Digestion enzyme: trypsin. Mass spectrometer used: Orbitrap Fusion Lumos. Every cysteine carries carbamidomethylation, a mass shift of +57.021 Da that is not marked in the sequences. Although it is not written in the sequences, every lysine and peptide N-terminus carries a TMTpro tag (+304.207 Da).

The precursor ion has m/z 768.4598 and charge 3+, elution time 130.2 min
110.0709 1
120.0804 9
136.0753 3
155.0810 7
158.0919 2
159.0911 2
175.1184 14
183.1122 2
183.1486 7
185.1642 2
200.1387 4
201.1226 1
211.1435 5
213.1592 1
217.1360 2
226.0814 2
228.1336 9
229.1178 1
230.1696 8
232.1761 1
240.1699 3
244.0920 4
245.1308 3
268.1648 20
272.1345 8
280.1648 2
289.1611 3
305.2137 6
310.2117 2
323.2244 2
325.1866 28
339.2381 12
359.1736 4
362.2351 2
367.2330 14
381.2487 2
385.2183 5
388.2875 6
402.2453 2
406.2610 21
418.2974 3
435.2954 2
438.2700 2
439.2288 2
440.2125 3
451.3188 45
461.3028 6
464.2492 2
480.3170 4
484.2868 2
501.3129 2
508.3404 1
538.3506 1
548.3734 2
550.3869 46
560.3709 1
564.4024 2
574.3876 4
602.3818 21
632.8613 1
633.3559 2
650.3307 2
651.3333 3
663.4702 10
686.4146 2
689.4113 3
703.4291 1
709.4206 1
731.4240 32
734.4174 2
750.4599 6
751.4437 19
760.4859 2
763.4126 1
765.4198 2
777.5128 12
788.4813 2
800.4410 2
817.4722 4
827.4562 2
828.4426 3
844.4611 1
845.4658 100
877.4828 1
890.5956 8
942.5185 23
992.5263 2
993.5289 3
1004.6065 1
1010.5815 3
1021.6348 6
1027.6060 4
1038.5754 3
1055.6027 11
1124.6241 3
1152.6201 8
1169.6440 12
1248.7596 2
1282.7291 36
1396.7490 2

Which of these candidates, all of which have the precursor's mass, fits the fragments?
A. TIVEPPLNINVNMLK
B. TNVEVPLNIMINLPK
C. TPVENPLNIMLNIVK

Answer: C, TPVENPLNIMLNIVK.

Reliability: very high, 99%
Labelled peaks:
y1	451.3188
y2	550.3869
y3	663.4702
y4	777.5128
y5	890.5956
y6	1021.6348
y8	1248.7596
b1	406.2610
b3	602.3818
b4	731.4240
b5	845.4658
b6	942.5185
b7	1055.6027
b8	1169.6440
b9	1282.7291
y4-17	760.4859
y6-17	1004.6065
b5-18	827.4562
b5-17	828.4426
b7-17	1038.5754
b8-17	1152.6201
b10-17	1396.7490
a3	574.3876
a4	703.4291
a5	817.4722
a7	1027.6060
int(PL-28)	183.1486
int(IV-28)	185.1642
int(LN-28)	200.1387
int(VE-28)	201.1226
int(PL)	211.1435
int(IV)	213.1592
int(IM-28)	217.1360
int(EN-18)	226.0814
int(LN)	228.1336
int(VE)	229.1178
int(EN)	244.0920
int(IM)	245.1308
int(NPL)	325.1866
int(NIM)	359.1736
int(PLNI)	438.2700
int(NPLN)	439.2288
int(PVEN)	440.2125
whole tag	305.2137